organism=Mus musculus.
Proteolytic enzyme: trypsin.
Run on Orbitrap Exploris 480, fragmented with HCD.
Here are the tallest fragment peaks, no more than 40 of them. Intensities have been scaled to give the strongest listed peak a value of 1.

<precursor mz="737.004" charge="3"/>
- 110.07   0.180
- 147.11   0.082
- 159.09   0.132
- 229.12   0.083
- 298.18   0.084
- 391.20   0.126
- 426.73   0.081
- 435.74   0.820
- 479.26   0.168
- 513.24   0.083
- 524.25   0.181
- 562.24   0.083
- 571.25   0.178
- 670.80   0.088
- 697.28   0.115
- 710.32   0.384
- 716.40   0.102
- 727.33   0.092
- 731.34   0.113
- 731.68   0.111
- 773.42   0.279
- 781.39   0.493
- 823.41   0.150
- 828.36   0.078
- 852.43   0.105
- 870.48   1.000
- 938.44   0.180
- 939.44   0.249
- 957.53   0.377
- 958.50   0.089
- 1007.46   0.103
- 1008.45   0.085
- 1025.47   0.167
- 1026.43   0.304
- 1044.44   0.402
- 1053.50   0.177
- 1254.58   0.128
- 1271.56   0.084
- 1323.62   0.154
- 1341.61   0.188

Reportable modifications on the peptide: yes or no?
No, none.

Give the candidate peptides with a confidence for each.
HGTDLWIDSMNSAPSHSPEK
Probability correct: 0.99

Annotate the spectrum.
110.07 H immonium | 147.11 y(1) | 159.09 W immonium | 391.20 y(7)²⁺ | 513.24 b(9)²⁺ | 524.25 b(5) | 670.80 b(12)-NH3²⁺ | 710.32 b(6) | 731.34 p-NH3³⁺ | 781.39 y(7) | 823.41 b(7) | 852.43 y(8) | 938.44 b(8) | 939.44 y(9) | 1007.46 b(9)-H2O | 1025.47 b(9) | 1053.50 y(10) | 1271.56 y(12)
Likely also present: GAQADHFTESPLSPGSQVQVR, charge 3, m/z 737.70; its peaks: 716.40 y(6) | 773.42 y(7) | 828.36 b(8) | 870.48 y(8) | 1044.44 b(10) | 1254.58 b(12) | 1341.61 b(13)